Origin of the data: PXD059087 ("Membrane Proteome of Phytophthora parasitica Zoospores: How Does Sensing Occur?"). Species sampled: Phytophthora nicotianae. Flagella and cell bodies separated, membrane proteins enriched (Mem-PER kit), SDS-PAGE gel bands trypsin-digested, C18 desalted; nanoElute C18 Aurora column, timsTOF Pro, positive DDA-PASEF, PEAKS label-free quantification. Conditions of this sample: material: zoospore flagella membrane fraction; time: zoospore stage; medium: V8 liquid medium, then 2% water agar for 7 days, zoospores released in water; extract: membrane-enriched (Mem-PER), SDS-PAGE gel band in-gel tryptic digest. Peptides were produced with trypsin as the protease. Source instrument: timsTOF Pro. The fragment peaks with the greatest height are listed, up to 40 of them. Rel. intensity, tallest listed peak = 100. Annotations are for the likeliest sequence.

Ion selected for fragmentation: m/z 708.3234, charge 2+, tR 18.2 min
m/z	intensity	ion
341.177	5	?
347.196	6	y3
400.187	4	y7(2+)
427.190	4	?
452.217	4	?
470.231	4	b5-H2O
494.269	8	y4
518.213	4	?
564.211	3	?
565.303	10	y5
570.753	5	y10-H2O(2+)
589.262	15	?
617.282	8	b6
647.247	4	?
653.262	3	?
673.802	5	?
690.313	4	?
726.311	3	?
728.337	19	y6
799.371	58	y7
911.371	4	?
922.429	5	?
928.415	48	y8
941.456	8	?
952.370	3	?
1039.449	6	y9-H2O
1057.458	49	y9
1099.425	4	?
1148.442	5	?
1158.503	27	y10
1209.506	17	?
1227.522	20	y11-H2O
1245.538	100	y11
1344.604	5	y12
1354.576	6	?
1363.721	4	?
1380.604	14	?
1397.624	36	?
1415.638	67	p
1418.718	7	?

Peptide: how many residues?
13 residues in total.

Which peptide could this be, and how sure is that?
AVSTEEAM[Dioxidation]AFAEK
How sure: 90%
Other possibilities: none

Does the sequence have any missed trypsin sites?
No missed cleavages.

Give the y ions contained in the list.
y3, y4, y5, y6, y7, y8, y9, y10, y11 and y12.

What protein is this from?
Retinal dehydrogenase 1 (AM588_10004950, A0A0W8DEU2), residues 135 to 147; it is shared, with other genes numbering 3.

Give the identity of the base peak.
At m/z 1245.538: y11, corresponding to the last 11 residues (STEEAMAFAEK), charge 1+.